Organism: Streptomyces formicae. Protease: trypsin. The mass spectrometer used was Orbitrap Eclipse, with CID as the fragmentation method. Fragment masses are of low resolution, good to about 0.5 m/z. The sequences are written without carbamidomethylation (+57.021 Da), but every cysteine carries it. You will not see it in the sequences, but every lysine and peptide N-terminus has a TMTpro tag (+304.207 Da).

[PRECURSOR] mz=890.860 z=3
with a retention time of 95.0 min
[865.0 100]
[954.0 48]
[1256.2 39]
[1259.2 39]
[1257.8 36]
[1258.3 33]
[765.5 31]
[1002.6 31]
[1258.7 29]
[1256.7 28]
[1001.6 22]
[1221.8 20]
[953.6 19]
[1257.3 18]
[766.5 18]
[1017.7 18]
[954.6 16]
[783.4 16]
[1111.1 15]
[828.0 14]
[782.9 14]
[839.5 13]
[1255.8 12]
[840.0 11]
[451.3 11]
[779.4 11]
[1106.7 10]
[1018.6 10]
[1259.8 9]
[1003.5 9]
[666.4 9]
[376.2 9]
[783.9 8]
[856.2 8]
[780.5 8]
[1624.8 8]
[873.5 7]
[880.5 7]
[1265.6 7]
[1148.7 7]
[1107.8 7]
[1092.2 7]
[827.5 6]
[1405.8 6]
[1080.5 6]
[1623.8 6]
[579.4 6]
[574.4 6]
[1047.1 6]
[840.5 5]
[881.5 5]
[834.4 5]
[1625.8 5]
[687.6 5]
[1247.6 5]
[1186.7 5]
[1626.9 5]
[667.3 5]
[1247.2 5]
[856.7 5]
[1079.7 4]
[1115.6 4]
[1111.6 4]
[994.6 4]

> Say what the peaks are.
451.3 -> y1 +K; 579.4 -> y2 +Q; 765.5 -> y3 +W; 880.5 -> y4 +D; 1106.7 -> y6 +LL; 1221.8 -> y7 +D; 827.5 -> y8^2 +K; 376.2 -> b1 +A; 1017.7 -> b7; 783.4 -> b9^2 +KD; 839.5 -> b10^2 +L; 954.0 -> b12^2 +LD; 1111.1 -> b14^2 +WQ; 766.5 -> y3+i; 881.5 -> y4+i; 1018.6 -> b7+i; 1107.8 -> y6+i

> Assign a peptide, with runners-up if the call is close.
1. ALATQLDKDLLDWQK 99%

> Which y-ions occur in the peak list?
y1, y2, y3, y4, y6, y7 and y8.